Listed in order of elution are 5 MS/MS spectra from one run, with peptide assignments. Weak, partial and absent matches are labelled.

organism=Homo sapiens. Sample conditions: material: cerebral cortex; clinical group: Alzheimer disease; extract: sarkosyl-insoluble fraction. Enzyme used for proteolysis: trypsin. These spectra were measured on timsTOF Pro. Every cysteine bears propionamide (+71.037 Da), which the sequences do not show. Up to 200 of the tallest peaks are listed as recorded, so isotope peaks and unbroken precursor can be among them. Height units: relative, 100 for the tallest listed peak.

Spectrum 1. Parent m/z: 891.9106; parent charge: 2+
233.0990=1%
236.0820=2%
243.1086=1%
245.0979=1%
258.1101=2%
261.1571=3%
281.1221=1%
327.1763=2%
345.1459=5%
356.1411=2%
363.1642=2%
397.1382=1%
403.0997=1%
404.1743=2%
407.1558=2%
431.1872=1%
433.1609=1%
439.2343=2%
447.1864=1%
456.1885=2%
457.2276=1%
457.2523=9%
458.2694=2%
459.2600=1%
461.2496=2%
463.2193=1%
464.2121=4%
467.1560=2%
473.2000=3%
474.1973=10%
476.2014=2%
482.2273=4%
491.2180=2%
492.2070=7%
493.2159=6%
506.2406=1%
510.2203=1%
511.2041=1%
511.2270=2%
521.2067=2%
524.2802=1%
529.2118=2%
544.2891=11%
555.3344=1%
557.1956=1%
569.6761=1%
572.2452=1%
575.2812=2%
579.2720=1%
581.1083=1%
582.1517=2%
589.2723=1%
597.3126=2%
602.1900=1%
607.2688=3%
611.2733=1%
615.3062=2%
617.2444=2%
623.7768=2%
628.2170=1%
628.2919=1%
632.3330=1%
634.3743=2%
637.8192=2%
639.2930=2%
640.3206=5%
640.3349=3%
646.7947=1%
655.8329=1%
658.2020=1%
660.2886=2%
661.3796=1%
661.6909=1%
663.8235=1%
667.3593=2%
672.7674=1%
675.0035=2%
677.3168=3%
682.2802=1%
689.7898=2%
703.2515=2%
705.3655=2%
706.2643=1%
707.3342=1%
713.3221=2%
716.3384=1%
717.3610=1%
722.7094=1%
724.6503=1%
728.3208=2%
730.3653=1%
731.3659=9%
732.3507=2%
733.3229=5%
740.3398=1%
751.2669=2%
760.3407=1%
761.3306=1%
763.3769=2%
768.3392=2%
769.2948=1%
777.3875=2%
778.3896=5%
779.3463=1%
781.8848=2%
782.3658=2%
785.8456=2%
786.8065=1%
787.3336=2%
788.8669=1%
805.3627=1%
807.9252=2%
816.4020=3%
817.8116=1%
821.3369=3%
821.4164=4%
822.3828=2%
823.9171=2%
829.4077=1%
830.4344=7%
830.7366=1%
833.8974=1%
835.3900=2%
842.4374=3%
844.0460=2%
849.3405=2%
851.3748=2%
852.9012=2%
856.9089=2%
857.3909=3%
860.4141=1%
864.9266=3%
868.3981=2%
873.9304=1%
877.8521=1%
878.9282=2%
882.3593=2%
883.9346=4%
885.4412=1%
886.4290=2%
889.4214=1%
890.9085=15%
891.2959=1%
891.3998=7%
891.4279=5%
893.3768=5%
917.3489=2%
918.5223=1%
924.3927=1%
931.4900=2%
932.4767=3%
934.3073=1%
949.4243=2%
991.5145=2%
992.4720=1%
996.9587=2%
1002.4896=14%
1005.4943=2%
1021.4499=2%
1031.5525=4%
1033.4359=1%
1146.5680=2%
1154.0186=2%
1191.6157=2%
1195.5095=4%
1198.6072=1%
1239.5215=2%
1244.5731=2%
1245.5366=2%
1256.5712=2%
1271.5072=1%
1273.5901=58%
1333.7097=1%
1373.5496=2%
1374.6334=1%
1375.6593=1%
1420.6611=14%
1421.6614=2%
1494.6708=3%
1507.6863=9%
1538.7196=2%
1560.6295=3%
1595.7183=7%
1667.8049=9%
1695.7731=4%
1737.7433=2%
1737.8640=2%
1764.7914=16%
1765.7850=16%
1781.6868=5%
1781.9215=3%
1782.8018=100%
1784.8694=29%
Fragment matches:
* 640.3206 = y5
* 777.3875 = y6
* 1002.4896 = y9
* 1273.5901 = y11
* 1420.6611 = y12
* 1507.6863 = y13
* 1695.7731 = y15
* 510.2203 = b5
* 607.2688 = b6
* 572.2452 = b11++
* 1256.5712 = y11-NH3
* 788.8669 = y14-H2O++
* 258.1101 = b3-H2O
* 492.2070 = b5-H2O
* 482.2273 = a5
* 1782.8018 = p
* 1421.6614 = y12 M+1
Possible peptides:
1) STSSFPCPAGHFNGFR - high, 99%
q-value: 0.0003

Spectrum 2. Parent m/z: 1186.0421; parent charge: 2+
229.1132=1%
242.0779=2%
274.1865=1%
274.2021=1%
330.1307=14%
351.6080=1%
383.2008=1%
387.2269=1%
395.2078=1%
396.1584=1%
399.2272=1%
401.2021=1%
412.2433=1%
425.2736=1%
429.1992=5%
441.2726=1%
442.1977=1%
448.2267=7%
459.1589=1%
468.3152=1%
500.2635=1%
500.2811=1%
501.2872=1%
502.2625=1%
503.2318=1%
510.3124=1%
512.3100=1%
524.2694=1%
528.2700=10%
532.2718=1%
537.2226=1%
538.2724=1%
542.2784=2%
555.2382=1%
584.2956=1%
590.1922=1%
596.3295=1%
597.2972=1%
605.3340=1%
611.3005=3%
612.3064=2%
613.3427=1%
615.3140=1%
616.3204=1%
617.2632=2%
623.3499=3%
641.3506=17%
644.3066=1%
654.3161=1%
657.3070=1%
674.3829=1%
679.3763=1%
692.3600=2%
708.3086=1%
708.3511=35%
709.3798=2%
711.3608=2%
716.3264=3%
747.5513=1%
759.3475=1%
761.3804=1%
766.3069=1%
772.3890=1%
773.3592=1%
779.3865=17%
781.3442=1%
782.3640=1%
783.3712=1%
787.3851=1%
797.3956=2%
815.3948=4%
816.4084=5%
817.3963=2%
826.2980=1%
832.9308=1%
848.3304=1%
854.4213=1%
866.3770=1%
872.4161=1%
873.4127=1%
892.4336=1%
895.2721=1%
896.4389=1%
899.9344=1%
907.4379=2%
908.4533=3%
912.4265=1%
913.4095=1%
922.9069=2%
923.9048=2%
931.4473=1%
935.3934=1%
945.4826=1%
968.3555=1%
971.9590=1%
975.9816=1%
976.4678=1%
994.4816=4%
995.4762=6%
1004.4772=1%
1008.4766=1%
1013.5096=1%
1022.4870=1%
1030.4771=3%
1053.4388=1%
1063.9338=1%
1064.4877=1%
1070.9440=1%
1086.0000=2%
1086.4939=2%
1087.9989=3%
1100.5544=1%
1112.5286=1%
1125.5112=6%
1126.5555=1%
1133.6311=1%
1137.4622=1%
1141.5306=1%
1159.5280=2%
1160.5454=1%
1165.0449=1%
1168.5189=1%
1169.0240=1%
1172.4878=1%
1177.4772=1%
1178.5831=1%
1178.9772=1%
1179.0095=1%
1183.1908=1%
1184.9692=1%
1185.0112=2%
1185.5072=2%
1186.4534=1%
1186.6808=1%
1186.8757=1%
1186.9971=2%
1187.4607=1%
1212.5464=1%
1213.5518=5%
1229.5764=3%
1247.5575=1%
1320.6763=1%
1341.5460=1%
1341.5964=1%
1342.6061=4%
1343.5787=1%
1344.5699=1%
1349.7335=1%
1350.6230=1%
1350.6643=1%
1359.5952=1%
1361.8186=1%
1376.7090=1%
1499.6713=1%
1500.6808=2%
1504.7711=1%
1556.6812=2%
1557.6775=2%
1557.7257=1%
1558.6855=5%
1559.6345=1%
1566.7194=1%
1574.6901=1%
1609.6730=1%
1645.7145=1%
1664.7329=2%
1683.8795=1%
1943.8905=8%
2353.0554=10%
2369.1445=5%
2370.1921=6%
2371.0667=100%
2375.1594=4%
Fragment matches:
* 274.1865 = y2
* 448.2267 = y3
* 611.3005 = y4
* 708.3511 = y5
* 779.3865 = y6
* 907.4379 = y7
* 994.4816 = y8
* 1125.5112 = y9
* 1212.5464 = y10
* 1341.5964 = y11
* 1499.6713 = y13
* 1556.6812 = y14
* 971.9590 = y17++
* 1086.0000 = y19++
* 330.1307 = b3
* 429.1992 = b4
* 528.2700 = b5
* 641.3506 = b6
* 815.3948 = b7
* 872.4161 = b8
* 1030.4771 = b10
* 1159.5280 = b11
* 976.4678 = y8-H2O
* 913.4095 = y16-H2O++
* 1112.5286 = y20-H2O++
* 623.3499 = b6-H2O
* 797.3956 = b7-H2O
* 854.4213 = b8-H2O
* 1141.5306 = b11-H2O
* 1359.5952 = b13-H2O
* 1574.6901 = b15-H2O
* 1645.7145 = b16-H2O
* 401.2021 = a4
* 2371.0667 = p
* 441.2726 = internal EVVL
* 612.3064 = y4 M+1
* 1086.4939 = y19++ M+1
* 1500.6808 = y13 M+1
* 1557.6775 = y14 M+1
Possible peptides:
1) EAEVVLCGGTESMSQAPYCVR - high, 99%
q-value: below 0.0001

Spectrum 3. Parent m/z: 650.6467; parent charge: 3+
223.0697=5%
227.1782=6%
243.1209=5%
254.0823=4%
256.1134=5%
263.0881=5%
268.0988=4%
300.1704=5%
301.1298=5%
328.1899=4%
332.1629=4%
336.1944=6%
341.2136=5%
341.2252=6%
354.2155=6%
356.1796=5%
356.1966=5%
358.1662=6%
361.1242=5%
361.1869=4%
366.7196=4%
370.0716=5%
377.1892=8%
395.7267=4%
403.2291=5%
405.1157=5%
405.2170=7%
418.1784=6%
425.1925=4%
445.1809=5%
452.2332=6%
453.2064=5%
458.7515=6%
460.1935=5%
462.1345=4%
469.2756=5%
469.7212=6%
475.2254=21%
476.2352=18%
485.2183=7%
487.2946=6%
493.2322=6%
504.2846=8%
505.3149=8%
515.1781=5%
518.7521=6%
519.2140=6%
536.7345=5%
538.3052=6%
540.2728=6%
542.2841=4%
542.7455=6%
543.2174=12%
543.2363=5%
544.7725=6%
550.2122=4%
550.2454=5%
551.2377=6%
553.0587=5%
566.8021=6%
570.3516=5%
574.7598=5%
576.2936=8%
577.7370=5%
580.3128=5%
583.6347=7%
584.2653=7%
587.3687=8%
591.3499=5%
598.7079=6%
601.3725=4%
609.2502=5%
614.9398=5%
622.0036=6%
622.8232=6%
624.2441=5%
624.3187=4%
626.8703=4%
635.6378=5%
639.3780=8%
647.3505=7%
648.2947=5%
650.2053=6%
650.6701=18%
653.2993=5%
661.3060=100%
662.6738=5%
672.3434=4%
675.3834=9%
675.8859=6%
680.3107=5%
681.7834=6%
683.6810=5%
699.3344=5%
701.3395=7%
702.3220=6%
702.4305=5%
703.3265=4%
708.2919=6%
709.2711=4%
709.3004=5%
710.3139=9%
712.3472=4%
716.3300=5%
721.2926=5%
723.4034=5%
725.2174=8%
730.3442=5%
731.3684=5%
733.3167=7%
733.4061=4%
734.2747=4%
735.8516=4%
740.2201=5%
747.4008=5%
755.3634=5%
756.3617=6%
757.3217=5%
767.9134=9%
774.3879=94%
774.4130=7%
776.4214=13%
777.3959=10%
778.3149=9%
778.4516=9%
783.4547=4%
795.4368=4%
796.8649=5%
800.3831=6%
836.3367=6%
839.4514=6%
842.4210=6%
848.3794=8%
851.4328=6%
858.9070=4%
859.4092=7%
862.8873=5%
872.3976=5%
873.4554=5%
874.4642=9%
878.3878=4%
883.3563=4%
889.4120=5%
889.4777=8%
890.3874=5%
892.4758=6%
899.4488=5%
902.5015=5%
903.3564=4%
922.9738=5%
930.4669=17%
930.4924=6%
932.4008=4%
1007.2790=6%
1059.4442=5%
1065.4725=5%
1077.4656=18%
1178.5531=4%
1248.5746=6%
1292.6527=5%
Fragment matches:
* 361.1869 = y3
* 475.2254 = y4
* 661.3060 = y5
* 774.3879 = y6
* 873.4554 = y7
* 930.4669 = y8
* 356.1966 = b4
* 469.2756 = b5
* 731.3684 = b7
* 1077.4656 = b10
* 1059.4442 = b10-H2O
Possible peptides:
1) AQGVLFDCDGVLWNGER - high, 99%
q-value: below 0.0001

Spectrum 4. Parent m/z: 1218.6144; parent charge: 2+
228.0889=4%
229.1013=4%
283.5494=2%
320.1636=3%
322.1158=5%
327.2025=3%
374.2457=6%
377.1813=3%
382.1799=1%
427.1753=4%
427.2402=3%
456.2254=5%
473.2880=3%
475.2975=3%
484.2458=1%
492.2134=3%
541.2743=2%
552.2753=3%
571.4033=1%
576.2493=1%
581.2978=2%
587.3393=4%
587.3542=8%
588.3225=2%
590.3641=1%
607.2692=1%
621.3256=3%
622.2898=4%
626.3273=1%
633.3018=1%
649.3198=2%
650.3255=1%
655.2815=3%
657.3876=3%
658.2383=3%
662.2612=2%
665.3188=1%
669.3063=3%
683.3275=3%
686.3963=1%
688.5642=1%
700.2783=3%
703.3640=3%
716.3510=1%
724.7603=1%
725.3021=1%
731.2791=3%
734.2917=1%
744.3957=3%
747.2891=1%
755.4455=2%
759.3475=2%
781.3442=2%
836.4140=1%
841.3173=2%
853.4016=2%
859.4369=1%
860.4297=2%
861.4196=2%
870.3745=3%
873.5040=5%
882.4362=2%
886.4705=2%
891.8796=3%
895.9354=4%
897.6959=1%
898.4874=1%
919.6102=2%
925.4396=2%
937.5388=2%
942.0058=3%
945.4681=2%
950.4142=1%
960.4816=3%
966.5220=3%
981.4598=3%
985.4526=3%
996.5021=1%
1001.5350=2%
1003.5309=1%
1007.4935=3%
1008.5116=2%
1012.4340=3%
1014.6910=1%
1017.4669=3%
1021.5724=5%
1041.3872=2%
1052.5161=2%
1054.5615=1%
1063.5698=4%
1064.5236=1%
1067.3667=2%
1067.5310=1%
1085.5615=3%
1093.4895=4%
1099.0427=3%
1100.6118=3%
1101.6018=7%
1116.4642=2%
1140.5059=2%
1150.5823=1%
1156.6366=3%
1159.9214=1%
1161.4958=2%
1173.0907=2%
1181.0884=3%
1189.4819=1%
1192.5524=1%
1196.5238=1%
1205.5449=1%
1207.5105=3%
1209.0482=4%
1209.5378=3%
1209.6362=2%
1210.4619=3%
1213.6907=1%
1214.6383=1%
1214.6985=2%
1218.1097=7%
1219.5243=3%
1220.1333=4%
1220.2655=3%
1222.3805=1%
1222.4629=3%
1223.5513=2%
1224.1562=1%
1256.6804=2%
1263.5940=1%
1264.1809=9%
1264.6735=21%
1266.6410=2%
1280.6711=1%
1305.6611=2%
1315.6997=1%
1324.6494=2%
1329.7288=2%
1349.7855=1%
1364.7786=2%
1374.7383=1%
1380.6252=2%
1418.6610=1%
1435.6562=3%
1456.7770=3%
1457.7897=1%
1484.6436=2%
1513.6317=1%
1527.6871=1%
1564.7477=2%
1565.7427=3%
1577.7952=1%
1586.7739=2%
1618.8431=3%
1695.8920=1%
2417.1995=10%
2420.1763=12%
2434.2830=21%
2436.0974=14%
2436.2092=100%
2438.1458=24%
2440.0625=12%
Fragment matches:
* 374.2457 = y3
* 587.3542 = y5
* 1001.5350 = y8
* 1100.6118 = y9
* 1213.6907 = y10
* 1456.7770 = y12
* 1063.5698 = y18++
* 552.2753 = b4
* 1223.5513 = b10
* 1564.7477 = b13
* 1054.5615 = y18-H2O++
* 1205.5449 = b10-H2O
* 1418.6610 = b12-NH3
* 2436.2092 = p
* 1457.7897 = y12 M+1
* 1565.7427 = b13 M+1
Possible peptides:
1) YFLQANDQQDLVEWVNVLNK - fairly high, 90%
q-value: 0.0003

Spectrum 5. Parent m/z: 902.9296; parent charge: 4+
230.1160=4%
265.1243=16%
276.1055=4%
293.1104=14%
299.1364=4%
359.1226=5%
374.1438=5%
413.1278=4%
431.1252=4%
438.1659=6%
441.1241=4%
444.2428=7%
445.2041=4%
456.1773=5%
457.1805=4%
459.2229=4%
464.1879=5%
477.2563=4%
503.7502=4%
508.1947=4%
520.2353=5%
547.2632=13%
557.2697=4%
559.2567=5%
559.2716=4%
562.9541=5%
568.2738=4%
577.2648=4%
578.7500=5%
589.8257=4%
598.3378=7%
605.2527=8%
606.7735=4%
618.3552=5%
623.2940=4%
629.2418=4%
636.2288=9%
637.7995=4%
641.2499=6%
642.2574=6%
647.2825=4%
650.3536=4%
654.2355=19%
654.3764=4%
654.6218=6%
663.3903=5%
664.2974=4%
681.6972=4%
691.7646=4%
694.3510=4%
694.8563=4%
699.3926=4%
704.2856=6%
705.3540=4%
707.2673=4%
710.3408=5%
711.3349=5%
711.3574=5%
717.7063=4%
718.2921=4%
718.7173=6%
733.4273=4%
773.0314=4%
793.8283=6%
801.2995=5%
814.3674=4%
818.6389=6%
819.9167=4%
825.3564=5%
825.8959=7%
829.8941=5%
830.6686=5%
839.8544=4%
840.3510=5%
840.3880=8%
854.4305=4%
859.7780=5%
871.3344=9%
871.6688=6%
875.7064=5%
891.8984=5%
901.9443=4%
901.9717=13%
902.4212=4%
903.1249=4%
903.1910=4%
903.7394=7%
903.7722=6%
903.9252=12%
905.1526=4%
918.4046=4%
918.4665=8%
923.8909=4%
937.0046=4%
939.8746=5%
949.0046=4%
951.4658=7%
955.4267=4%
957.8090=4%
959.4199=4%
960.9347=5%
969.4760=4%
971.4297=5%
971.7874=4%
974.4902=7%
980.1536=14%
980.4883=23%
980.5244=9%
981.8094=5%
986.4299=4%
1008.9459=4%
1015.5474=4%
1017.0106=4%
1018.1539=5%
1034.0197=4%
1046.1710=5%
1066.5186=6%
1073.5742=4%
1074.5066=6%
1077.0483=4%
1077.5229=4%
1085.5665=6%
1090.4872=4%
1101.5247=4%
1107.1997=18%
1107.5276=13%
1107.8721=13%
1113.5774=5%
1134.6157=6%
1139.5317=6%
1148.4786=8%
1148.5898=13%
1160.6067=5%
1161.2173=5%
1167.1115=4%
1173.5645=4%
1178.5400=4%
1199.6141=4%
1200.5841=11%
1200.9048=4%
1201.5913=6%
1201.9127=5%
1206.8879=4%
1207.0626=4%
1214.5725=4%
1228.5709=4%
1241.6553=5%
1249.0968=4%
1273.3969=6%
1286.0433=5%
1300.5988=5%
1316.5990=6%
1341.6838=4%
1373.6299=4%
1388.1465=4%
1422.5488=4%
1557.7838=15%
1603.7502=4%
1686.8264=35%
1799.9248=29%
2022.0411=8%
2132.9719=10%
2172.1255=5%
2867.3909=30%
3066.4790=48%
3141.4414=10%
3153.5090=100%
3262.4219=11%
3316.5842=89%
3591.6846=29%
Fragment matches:
* 637.7995 = y10++
* 694.3510 = y11++
* 1557.7838 = y13
* 1686.8264 = y14
* 562.9541 = y14+++
* 1799.9248 = y15
* 3066.4790 = y26
* 3153.5090 = y27
* 3316.5842 = y28
* 293.1104 = b2
* 456.1773 = b3
* 438.1659 = b3-H2O
* 654.2355 = b5-H2O
* 1422.5488 = b12-H2O
* 839.8544 = b14-H2O++
* 840.3510 = b14-NH3++
* 694.8563 = y11++ M+1
Possible peptides:
1) EYYSEADASHCIQQILEAVLHCHQMGVVHR - low, 60%